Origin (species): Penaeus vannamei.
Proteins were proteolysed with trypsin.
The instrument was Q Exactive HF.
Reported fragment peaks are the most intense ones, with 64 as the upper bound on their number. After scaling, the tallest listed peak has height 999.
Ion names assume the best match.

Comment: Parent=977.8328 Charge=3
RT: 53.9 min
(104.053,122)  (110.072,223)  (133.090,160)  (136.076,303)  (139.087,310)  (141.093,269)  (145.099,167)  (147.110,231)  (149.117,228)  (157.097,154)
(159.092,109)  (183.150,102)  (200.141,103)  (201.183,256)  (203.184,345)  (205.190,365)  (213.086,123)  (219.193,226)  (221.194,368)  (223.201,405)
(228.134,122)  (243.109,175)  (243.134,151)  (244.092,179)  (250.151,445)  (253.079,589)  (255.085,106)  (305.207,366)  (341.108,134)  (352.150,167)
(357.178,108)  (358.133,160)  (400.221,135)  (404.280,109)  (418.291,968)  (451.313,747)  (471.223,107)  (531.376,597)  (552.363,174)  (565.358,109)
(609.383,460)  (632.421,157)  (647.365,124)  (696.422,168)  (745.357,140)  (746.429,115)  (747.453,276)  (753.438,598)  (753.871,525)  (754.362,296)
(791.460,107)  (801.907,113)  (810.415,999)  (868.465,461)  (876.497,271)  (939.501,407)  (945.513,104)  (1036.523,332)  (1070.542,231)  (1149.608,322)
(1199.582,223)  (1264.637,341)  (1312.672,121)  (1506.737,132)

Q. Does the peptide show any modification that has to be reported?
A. Yes; an iTRAQ 8-plex tag on the N-terminus, carbamidomethylation on C6 and an iTRAQ 8-plex tag on K21.

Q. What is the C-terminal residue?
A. Lysine (K).

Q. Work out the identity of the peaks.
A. y1 = 451.313; y2 = 552.363; y3 = 609.383; y4 = 696.422; y5 = 753.438; y6 = 868.465; y7 = 939.501; y8 = 1070.542; y9 = 1199.582; y10 = 1312.672; b1 = 418.291; b2 = 531.376; b3 = 632.421; b4 = 747.453; b5 = 876.497; b6 = 1036.523; b7 = 1149.608; b8 = 1264.637; b10 = 1506.737; internal-NL-CO = 200.141; internal-NL = 228.134; internal-QN = 243.109; internal-LE = 243.134; internal-DQ = 244.092; internal-LDQ = 357.178; internal-DQN = 358.133; immonium M = 104.053

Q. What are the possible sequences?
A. (+304.21)-IITDEC(+57.02)LDQNLLEMADGSGTK(+304.21), 0.99

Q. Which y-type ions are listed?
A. y1, y2, y3, y4, y5, y6, y7, y8, y9 and y10.

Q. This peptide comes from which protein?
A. Chitin-binding type-4 domain-containing protein (C7M84_002280, A0A3R7PPZ3), residues 95 to 115.

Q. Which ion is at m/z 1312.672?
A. The peak at m/z 1312.672 is the ion y10, which here means the last 10 residues (LEMADGSGTK), charge 1+.